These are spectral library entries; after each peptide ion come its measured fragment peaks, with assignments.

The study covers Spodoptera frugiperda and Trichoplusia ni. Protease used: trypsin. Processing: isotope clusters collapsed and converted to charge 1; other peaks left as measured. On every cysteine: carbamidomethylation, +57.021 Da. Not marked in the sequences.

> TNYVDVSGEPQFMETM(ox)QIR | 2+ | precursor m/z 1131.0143
110.072 45
129.066 31
136.076 185 <Imm-Y>
175.119 144 <y1>
187.108 46 <int(VS)>
188.103 30 <a2>
199.071 34 <b2-NH3>
215.103 42 <int(VD)>
216.098 836 <b2>
226.119 80 <int(PQ)>
235.144 73 <int(YV-CO)>
250.119 55 <int(NY-CO)>
263.139 61 <int(YV)>
274.102 34 <int(SGE)>
278.113 67 <int(NY)>
288.203 31 <y2>
334.140 59
341.144 30
351.167 33 <a3>
361.151 37 <b3-H2O>
373.187 36 <int(PQF)>
377.183 44 <int(NYV)>
378.166 139 <int(YVD)>
379.161 539 <b3>
384.202 36
416.261 46 <y3>
433.209 141
450.235 40 <a4>
458.310 30
461.204 54 <b4-NH3>
473.284 71
478.231 85 <b4>
488.197 36
492.208 36 <int(NYVD)>
530.223 42
547.253 30
548.236 37
557.306 44
558.221 31
575.244 51 <b5-H2O>
576.233 78 <b5-NH3>
593.256 164 <b5>
600.347 90 <y5-CH4SO>
664.346 86 <y5>
675.302 35 <b6-NH3>
692.324 44 <b6>
729.390 62 <y6-CH4SO>
793.386 76 <y6>
860.432 70 <y7-CH4SO>
924.425 71 <y7>
1007.499 79 <y8-CH4SO>
1071.494 69 <y8>
1215.583 40
1232.609 999 <y10-CH4SO>
1296.607 505 <y10>
1361.647 67 <y11-CH4SO>
1418.674 271 <y12-CH4SO>
1425.648 31 <y11>
1482.673 111 <y12>
1487.702 33
1505.705 483 <y13-CH4SO>
1569.702 181 <y13>
1604.773 87 <y14-CH4SO>
1719.804 188 <y15-CH4SO>
ID confidence: high

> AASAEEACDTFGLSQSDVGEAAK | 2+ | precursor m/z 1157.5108
115.087 97 <a2>
129.102 210 <y1-H2O>
130.086 138 <y1-NH3>
131.081 101 <int(AS-CO)>
143.081 189 <b2>
147.113 285 <y1>
159.076 256 <int(AS)>
187.071 84 <int(GE)>
201.087 361 <int(AE)>
212.103 392 <b3-H2O>
216.097 89 <int(SQ)>
218.150 291 <y2>
230.113 267 <b3>
241.081 82 <int(EE-H2O)>
258.108 212 <int(GEA)>
259.091 206 <int(EE)>
270.108 140 <int(SAE-H2O)>
272.124 131 <int(DVG)>
276.064 95 <int(CD)>
283.140 337 <b4-H2O>
288.118 242 <int(SAE)>
289.186 492 <y3>
301.150 158 <b4>
312.118 218 <int(AEE-H2O)>
329.146 131 <int(GEAA)>
330.128 416 <int(AEE)>
341.146 265
359.102 99 <int(CDT-H2O)>
359.156 190 <int(ASAE)>
367.161 91
377.111 103 <int(CDT)>
385.171 123
399.146 168
401.168 136 <int(AEEA)>
412.181 229 <b5-H2O>
417.159 202 <int(SAEE)>
418.229 152 <y4>
430.192 230 <b5>
435.190 138
452.176 83
463.185 308
470.187 282
475.250 999 <y5>
488.197 207
514.216 110
534.221 232
541.229 317 <b6-H2O>
559.241 266
574.319 700 <y6>
612.263 115 <b7-H2O>
630.276 163 <b7>
689.345 284 <y7>
776.378 496 <y8>
887.415 140 <y9-NH3>
904.437 164 <y9>
945.554 177
991.467 818 <y10>
1104.552 185 <y11>
1161.572 819 <y12>
1308.640 362 <y13>
1409.690 274 <y14>
1524.712 216 <y15>
1684.747 173 <y16>
1755.777 129 <y17>
ID confidence: high

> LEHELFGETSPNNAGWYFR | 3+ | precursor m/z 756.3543
110.072 477 <Imm-H>
120.081 831 <Imm-F>
129.102 479
133.043 155
136.076 555 <Imm-Y>
143.118 107
147.113 140
157.133 184
159.092 112 <Imm-W>
167.081 105 <int(SP-H2O)>
171.076 152
173.128 159
175.119 647 <y1>
183.112 98
185.092 125 <int(SP)>
185.128 107
195.076 106
201.123 238
212.103 349 <int(PN)>
213.086 153
215.139 111 <a2>
229.118 100
230.113 272
234.124 637
243.133 120 <b2>
249.123 198
262.118 515
267.108 209 <int(EH)>
270.108 114 <int(GET-H2O)>
282.181 143
284.172 95
288.119 106 <int(GET)>
314.135 112
322.187 133 <y2>
326.143 132 <int(PNN)>
358.211 236
362.183 123 <b3-H2O>
375.202 568
380.194 285 <b3>
485.251 270 <y3>
509.235 382 <b4>
622.322 319 <b5>
627.383 131
671.330 193 <y4>
728.351 910 <y5>
758.458 329
769.387 287 <b6>
799.388 411 <y6>
826.409 149 <b7>
873.480 366
913.429 470 <y7>
955.437 162
974.525 660
1010.442 142 <y8-NH3>
1027.473 395 <y8>
1038.467 174 <b18-NH3^2>
1090.475 151
1107.503 439 <y9-NH3>
1124.525 999 <y9>
1137.590 588
1179.499 146
1250.676 257
1438.742 110
2140.913 257
ID confidence: high

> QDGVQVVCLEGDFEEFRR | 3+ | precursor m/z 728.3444
110.072 159
115.087 110
120.081 484 <Imm-F>
129.102 346
133.043 133 <Imm-C(cam)>
136.076 197
143.118 151
147.113 158
171.113 322
175.119 462 <y1>
181.061 125
183.113 137
191.118 204
198.087 141
200.139 149 <int(VQ-CO)>
201.123 107
219.113 354
226.083 186 <b2-H2O>
226.118 316
227.066 170 <b2-NH3>
228.134 159 <int(VQ)>
233.165 157
244.093 199 <b2>
246.127 149
261.160 142
263.139 308
266.151 170
285.156 114 <int(GVQ)>
298.139 106
301.114 156 <b3>
332.197 104
337.151 401
354.177 132
355.161 503
371.207 187
382.172 113 <b4-H2O>
383.155 298 <b4-NH3>
400.182 124 <b4>
425.238 108
478.283 178
508.267 230
511.215 127 <b5-NH3>
531.312 111
646.343 144
789.473 827
866.406 120 <y6-NH3>
883.435 205
883.442 608 <y6>
955.547 533
1038.468 141 <y8-NH3>
1055.488 414 <y8>
1059.600 134
1060.601 441
1122.612 146
1167.508 119 <y9-NH3>
1171.622 231
1297.615 226 <y10>
1458.649 301
1556.714 999 <y12>
1655.782 729 <y13>
1766.824 638 <y14-NH3>
1783.843 645 <y14>
1939.932 456 <y16>
2165.008 558
ID confidence: high